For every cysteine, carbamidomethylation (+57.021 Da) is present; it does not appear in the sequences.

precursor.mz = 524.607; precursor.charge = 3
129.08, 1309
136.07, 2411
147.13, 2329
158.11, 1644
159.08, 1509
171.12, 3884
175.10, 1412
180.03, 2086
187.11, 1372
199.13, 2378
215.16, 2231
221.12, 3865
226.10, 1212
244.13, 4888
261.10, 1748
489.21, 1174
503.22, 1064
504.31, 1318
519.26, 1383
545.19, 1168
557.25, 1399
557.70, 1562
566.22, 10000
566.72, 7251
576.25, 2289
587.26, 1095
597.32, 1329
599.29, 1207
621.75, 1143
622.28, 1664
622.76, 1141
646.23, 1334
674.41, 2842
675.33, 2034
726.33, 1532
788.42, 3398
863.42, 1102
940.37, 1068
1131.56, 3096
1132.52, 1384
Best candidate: VVLEPGNHESLSYK
Match probability: 0.99
PTMs: none
Explained intensity: 43%
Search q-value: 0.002
From protein: DNA-directed RNA polymerase subunit gamma (rpoC1, Q110H2)
Peptide ends: one end was not made by the enzyme
Annotated peaks: y1-H2O at 129.08, Imm-Y at 136.07, y1 at 147.13, a2 at 171.12, b2 at 199.13, b4++ at 221.12, y8++ at 489.21, y10-H2O++ at 557.25, y10++ at 566.22, y5 at 597.32, y11-H2O++ at 621.75, y6 at 726.33, y7 at 863.42, y10 at 1131.56, y10 M+1 at 1132.52

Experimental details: Derived from Trichodesmium erythraeum IMS101. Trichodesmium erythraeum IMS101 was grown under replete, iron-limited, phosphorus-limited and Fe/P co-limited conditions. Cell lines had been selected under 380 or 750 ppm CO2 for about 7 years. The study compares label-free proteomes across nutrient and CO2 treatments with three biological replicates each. The sample: strain: IMS101. Proteolytic enzyme: trypsin. Instrument: Orbitrap Fusion. Low-resolution MS/MS; allow 0.5 m/z on fragment masses.